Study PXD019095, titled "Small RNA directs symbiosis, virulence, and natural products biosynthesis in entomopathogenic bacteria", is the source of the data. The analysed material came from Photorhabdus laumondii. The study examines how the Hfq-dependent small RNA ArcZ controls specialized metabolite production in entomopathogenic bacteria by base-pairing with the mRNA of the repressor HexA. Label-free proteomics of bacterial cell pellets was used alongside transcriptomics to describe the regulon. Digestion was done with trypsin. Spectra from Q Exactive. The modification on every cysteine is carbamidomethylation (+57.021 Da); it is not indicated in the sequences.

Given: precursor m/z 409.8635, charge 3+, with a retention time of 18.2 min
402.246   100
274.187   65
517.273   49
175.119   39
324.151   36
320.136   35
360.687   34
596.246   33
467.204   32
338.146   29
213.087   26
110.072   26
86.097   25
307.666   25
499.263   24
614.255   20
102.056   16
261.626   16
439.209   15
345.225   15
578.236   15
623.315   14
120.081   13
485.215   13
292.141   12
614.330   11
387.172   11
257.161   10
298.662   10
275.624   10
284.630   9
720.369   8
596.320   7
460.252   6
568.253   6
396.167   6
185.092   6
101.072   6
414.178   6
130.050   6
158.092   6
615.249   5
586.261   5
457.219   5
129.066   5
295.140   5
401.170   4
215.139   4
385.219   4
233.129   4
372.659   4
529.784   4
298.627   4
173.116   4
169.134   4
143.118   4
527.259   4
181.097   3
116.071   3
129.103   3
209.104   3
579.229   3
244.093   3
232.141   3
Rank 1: EAHFEPDGAVR [99%]
Mods: none; Calculated mass: 1226.5680 Da; Matched intensity: 71%; Bonds covered: 8 of 10; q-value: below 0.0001; Neutral mass: 1226.569 Da; Stretches of unproven order: E1-H3
Assigned peaks: 101.072: internal GA-CO, 102.056: a1, 110.072: imm H, 120.081: imm F, 129.066: internal GA, 158.092: y1-NH3, 173.116: y3^2, 175.119: y1, 185.092: internal PD-CO, 209.104: internal AH, 213.087: internal PD, 244.093: internal DGA, 257.161: y2-NH3, 274.187: y2, 298.627: b5-H2O^2, 298.662: y6-H2O^2, 307.666: y6^2, 320.136: b3-H2O, 338.146: b3, 345.225: y3, 385.219: y4-NH3, 396.167: internal HFE-H2O, 402.246: y4, 414.178: internal HFE, 457.219: a4, 467.204: b4-H2O, 485.215: b4, 499.263: y5-H2O, 517.273: y5, 586.261: a5, 596.246: b5-H2O, 596.320: y6-H2O, 614.255: b5, 614.330: y6, 615.249: b5 iso1